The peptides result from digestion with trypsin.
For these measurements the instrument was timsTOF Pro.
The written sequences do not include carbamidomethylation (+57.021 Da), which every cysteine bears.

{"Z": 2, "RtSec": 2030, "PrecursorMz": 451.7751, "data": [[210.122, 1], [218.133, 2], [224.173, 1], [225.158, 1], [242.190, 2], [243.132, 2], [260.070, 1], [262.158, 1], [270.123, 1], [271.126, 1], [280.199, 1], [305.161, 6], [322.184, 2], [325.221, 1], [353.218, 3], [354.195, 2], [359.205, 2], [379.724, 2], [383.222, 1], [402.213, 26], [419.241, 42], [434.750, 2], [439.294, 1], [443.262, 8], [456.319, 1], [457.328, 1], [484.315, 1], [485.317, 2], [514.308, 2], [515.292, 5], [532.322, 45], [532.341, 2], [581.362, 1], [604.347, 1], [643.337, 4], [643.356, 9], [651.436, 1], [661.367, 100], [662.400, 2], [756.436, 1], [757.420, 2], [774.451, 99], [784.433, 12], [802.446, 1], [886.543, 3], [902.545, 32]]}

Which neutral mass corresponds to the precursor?
901.536 Da, where the mass equals 2 times (m/z − 1.00728).

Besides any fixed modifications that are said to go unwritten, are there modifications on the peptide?
No reportable modification.

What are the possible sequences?
KLELPFR
How sure: 0.99

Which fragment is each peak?
y2 322.18
y3 419.24
y4 532.32
y5 661.37
y6 774.45
b2 242.19
b4 484.32
b5 581.36
y2-NH3 305.16
y3-NH3 402.21
y4-NH3 515.29
y5-H2O 643.36
y6-H2O 756.44
y6-NH3 757.42
b2-H2O 224.17
b2-NH3 225.16
b3-H2O 353.22
a4 456.32
precursor-NH3 2+ 443.26
precursor 902.55
int(LE) 243.13